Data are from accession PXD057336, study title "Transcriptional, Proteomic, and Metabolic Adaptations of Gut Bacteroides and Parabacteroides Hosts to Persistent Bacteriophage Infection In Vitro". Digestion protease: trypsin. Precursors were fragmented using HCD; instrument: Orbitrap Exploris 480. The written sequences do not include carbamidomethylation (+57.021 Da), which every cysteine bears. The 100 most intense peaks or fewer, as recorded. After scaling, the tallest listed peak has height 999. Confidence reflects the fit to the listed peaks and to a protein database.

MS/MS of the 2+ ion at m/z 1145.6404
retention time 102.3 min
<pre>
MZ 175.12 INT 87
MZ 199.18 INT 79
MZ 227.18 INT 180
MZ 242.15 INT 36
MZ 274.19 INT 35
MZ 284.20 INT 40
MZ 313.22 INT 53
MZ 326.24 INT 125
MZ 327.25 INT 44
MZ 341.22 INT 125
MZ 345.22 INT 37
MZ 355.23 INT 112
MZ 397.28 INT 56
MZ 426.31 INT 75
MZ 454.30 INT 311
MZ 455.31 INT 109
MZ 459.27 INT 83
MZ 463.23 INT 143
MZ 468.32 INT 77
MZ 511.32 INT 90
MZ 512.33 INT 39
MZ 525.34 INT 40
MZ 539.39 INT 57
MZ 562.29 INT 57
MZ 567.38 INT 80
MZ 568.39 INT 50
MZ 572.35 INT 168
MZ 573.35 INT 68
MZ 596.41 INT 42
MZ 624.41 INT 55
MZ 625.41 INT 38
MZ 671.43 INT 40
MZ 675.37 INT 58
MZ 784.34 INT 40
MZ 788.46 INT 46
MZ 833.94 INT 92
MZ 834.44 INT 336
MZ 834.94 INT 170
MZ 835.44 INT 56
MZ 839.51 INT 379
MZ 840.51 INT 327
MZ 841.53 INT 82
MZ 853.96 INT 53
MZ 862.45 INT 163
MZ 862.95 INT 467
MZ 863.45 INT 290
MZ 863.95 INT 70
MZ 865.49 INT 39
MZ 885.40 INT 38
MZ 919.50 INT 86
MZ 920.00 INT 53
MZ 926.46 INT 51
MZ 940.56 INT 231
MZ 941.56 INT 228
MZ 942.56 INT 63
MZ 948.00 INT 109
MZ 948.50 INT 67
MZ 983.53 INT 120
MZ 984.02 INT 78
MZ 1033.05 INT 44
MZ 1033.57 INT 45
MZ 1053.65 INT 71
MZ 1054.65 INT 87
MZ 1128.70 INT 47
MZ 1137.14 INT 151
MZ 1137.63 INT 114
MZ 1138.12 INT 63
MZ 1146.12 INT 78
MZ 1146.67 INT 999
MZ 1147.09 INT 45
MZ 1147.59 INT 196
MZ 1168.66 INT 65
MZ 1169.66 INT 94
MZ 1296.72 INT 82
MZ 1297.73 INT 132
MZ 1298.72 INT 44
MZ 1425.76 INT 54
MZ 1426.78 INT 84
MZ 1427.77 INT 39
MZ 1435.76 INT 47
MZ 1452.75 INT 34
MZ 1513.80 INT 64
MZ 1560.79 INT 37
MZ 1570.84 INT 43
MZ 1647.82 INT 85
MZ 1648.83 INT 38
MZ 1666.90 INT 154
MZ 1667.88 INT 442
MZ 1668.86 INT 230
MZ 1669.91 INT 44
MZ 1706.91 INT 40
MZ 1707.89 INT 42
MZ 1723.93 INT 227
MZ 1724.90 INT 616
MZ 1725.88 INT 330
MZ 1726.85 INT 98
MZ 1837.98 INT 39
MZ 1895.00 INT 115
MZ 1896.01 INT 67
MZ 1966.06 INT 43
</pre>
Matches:
* IIVAGIGPGSEQDITPAVLNAVR | 99%
Modifications: none
Calculated monoisotopic mass: 2289.2692 Da
Intensity explained: 36%
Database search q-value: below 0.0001
What each peak is: 175.12 y1, 274.19 y2, 345.22 y3, 459.27 y4, 572.35 y5, 671.43 y6, 839.51 y8, 940.56 y9, 1053.65 y10, 1168.66 y11, 1296.72 y12, 1425.76 y13, 833.94 y16++, 862.45 y17++, 227.18 b2, 326.24 b3, 397.28 b4, 454.30 b5, 567.38 b6, 624.41 b7, 199.18 a2, 426.31 a5, 539.39 a6, 1137.14 p-NH3++, 242.15 internal-AGI, 284.20 internal-IVA, 341.22 internal-IVAG, 327.25 b3 M+1, 455.31 b5 M+1, 568.39 b6 M+1, 573.35 y5 M+1, 625.41 b7 M+1, 840.51 y8 M+1, 941.56 y9 M+1, 942.56 y9 M+2, 1054.65 y10 M+1, 1137.63 p-NH3++ M+1, 1426.78 y13 M+1, 1427.77 y13 M+2